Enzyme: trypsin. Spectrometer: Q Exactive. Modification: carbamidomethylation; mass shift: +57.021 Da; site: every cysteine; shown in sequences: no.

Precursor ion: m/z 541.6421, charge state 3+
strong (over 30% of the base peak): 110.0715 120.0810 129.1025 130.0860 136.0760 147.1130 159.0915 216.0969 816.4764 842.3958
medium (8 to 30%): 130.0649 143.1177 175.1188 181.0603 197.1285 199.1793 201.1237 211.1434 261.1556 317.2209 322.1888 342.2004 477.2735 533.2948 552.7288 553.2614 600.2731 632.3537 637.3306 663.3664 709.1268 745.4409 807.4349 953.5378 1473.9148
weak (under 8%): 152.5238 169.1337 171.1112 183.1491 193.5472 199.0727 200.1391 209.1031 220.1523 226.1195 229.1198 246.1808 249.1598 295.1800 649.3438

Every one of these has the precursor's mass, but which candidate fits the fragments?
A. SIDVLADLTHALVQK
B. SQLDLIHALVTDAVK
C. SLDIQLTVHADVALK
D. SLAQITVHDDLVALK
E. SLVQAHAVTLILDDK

SQLDLIHALVTDAVK, candidate B.

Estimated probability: 0.99
Assignments: immonium H (110.07), y1-H2O (129.10), y1 (147.11), b2 (216.10), y8 (816.48), y1-NH3 (130.09), y7 (745.44), y9 (953.54), internal LDL (342.20), y9++ (477.27), y5 (533.29), y3 (317.22), b7 (807.43), y6 (632.35), internal IHA (322.19), b2-NH3 (199.07), y2 (246.18)